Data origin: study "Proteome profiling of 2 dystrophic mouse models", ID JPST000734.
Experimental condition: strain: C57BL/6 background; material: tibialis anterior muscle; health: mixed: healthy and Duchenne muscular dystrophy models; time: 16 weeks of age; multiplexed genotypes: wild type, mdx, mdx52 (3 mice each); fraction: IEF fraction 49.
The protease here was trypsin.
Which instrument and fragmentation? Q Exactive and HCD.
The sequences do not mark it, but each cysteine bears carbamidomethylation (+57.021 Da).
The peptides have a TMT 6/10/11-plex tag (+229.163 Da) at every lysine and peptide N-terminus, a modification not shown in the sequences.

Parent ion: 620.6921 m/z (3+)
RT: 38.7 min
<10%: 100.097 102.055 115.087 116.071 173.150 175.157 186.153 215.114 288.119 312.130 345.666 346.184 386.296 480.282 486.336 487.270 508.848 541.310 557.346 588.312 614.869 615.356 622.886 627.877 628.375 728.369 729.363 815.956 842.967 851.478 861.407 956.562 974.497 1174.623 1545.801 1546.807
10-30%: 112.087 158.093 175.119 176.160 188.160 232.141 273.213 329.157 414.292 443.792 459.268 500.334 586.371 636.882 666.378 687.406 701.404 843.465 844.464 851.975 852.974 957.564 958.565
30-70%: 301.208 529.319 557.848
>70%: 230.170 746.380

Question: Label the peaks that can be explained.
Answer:
175.12  y1 +R
232.14  y2 +G
346.18  y3 +N
459.27  y4 +I
588.31  y5 +E
746.38  y7 +GT
861.41  y8 +D
974.50  y9 +L
666.38  y10++ +K
301.21  b1 +A
414.29  b2 +L
529.32  b3 +D
443.79  b4++ +K
500.33  b5++ +L
557.85  b6++ +D
636.88  b8++ +GT
701.40  b9++ +E
158.09  y1-NH3
215.11  y2-NH3
329.16  y3-NH3
728.37  y7-H2O
627.88  b8-H2O++
628.38  b8-NH3++
273.21  a1
386.30  a2
288.12  int GTE
102.06  imm E
112.09  imm R-NH3
230.17  whole tag

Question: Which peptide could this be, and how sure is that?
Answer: ALDKLDGTEINGR, 99%

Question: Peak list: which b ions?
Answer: b1, b2, b3, b4, b5, b6, b8 and b9.